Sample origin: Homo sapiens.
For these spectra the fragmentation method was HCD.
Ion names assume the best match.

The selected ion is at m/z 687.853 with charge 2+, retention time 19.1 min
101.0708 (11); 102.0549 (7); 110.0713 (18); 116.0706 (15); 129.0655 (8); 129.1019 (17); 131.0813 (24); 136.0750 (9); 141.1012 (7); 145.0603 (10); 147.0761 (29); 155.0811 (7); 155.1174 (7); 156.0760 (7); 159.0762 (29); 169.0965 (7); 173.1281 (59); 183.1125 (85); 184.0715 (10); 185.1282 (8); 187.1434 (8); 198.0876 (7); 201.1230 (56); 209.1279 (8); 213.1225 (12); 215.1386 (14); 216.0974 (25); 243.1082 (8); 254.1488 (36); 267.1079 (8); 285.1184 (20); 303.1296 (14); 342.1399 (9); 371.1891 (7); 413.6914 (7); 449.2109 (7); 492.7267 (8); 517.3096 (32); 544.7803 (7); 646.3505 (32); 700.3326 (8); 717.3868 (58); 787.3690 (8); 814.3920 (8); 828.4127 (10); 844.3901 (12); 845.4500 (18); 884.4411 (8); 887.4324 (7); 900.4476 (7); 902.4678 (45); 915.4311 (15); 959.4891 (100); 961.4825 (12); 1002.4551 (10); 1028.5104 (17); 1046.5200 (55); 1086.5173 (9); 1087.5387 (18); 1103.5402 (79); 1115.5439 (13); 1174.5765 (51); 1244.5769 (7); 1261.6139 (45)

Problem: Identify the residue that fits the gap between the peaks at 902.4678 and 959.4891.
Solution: A gap of 57.0213 fits glycine (G), residue mass 57.0215.

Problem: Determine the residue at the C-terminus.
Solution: G = glycine.

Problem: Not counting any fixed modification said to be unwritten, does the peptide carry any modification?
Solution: None to report.

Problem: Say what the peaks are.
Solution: {"y10": 959.49, "b2-H2O": 183.11, "y12": 1103.54, "a2": 173.13, "y7": 717.39, "b2": 201.12, "y11": 1046.52, "y13": 1174.58, "y14": 1261.61, "y9": 902.47, "b3-H2O": 254.15, "y6": 646.35, "y5": 517.31, "y2": 147.08, "int. SA": 159.08, "int. SAG": 216.10, "int. SA-CO": 131.08, "y8": 845.45, "y11-H2O": 1028.51, "int. TI": 215.14, "int. SAGS": 303.13, "b12": 1115.54, "Q immonium": 101.07, "y8-NH3": 828.41, "int. GS": 145.06, "y12-NH3": 1086.52, "int. IA": 185.13, "int. TI-CO": 187.14, "int. GGQ": 243.11, "y2-H2O": 129.07, "int. SAG-H2O": 198.09, "E immonium": 102.05, "y14-NH3": 1244.58}

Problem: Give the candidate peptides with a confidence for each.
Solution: ISAGSGGQAERTIAG - 99%